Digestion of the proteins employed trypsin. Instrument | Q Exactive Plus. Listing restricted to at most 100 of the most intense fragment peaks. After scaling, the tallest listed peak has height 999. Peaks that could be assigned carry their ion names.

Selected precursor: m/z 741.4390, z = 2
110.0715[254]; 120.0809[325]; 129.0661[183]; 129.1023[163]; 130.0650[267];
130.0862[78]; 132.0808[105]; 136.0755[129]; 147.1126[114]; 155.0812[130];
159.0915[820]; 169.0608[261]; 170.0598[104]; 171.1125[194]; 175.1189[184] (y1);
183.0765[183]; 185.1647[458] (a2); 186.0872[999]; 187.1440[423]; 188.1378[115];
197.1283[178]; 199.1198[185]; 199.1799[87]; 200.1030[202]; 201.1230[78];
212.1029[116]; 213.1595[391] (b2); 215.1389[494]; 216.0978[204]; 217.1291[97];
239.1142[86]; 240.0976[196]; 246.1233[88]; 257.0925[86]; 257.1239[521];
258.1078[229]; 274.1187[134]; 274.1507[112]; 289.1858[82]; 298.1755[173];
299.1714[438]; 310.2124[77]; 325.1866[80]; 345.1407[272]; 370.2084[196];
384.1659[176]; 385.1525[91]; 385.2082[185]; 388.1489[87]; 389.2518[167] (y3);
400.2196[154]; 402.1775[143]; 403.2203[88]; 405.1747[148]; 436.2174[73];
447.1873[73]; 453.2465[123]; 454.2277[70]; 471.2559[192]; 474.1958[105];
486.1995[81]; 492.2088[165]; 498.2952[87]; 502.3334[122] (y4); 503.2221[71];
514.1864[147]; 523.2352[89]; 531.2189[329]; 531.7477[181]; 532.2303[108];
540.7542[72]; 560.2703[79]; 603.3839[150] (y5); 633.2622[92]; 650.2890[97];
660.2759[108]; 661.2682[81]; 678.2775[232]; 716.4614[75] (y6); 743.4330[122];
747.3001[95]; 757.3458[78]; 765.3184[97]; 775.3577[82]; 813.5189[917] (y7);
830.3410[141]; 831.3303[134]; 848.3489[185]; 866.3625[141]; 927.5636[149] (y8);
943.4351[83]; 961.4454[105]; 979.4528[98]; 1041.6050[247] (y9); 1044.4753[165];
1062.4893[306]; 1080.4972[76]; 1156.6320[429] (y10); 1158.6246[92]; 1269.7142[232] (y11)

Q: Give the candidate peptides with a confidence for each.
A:
1. VLIDNNPLTLTIR (secure)

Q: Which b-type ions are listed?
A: b2.

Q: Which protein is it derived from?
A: Phospholipase C zeta 1 (PLCZ1, A0AC11AS81), residues 503 to 515 (other genes whose proteins hold it: 2).